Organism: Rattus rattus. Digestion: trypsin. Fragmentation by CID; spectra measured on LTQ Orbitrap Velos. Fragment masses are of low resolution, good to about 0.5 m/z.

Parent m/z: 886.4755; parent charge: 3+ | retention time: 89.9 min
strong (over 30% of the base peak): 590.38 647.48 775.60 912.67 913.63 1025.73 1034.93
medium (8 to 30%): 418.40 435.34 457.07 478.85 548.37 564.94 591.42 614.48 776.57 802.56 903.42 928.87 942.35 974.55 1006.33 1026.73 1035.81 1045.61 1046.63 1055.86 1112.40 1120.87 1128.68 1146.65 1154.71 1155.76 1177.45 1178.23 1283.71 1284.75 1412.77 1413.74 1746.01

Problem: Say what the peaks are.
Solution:
435.34  y_3
548.37  y_4
647.48  y_5
775.60  y_6
912.67  y_7
457.07  y_7(2+)
1025.73  y_8
1154.71  y_9
1283.71  y_10
1412.77  y_11
928.87  y_16(2+)
1034.93  y_18(2+)
1120.87  y_20(2+)
418.40  b_1
590.38  b_3
802.56  b_5
903.42  b_6
974.55  b_7
1045.61  b_8
1146.65  b_9
1746.01  b_14
942.35  b_15(2+)
1006.33  b_16(2+)
1055.86  b_17(2+)
1112.40  b_18(2+)
1128.68  b_9-H2O
614.48  b_10-H2O(2+)
591.42  b_3 isotope
776.57  y_6 isotope
913.63  y_7 isotope
1026.73  y_8 isotope
1046.63  b_8 isotope
1155.76  y_9 isotope
1284.75  y_10 isotope
1413.74  y_11 isotope

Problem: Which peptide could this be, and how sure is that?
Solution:
  (+304.21)-LGDPDTAATVEEEIHQVLFLR (99%)

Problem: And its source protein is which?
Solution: MPN domain containing (Mpnd, A0A8J8XFB8, Rattus norvegicus), residues 328 to 348.

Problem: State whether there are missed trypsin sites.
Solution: None.

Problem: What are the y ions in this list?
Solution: y3, y4, y5, y6, y7, y8, y9, y10, y11, y16, y18 and y20.

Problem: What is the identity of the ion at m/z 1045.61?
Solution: The peak at m/z 1045.61 is b_8: the first 8 residues (LGDPDTAA), charge 1+.